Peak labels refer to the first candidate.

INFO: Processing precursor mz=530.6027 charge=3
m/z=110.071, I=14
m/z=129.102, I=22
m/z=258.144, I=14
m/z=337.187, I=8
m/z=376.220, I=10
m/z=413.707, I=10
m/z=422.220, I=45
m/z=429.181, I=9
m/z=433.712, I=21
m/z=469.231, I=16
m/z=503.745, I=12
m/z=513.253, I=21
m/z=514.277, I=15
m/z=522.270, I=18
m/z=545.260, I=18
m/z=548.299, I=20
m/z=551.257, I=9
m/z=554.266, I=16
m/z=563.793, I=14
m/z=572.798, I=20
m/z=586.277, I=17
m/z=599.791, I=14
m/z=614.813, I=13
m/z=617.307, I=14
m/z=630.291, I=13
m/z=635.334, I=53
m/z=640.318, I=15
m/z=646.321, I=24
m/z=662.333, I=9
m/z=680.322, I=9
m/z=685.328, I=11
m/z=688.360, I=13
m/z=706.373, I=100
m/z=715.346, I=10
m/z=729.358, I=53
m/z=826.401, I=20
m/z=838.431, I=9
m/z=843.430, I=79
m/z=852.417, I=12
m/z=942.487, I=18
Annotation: H immonium = 110.071; y1-H2O = 129.102; y2-NH3 = 258.144; y3 = 376.220; y8-NH3++ = 413.707; y8++ = 422.220; b4-NH3 = 429.181; b8-H2O++ = 433.712; b9-H2O++ = 469.231; y10++ = 522.270; y5 = 548.299; y11-H2O++ = 563.793; y11++ = 572.798; b6-H2O = 630.291; y6 = 635.334; y12++ = 646.321; y7-H2O = 688.360; y7 = 706.373; b7-H2O = 729.358; y8-NH3 = 826.401; y8 = 843.430; y9 = 942.487
Top candidate: QGLM(ox)TTVHASTATQK
Probability: 0.99
PTMs: oxidation on M4 | Bond coverage: 9 of 14 | Neutral mass: 1588.786 Da | Order not fixed by the main ion series: Q1-L3, T11-A12, T13-K15

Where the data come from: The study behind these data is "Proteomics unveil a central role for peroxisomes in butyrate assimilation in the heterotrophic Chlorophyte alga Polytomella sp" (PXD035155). The sample under study is from Polytomella sp. SAG 198.80. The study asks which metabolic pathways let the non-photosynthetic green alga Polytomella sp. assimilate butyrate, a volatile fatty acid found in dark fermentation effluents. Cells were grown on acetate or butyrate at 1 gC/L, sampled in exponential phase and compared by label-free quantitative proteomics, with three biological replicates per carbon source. Cleavage enzyme: trypsin. MS/MS acquired on Q Exactive HF.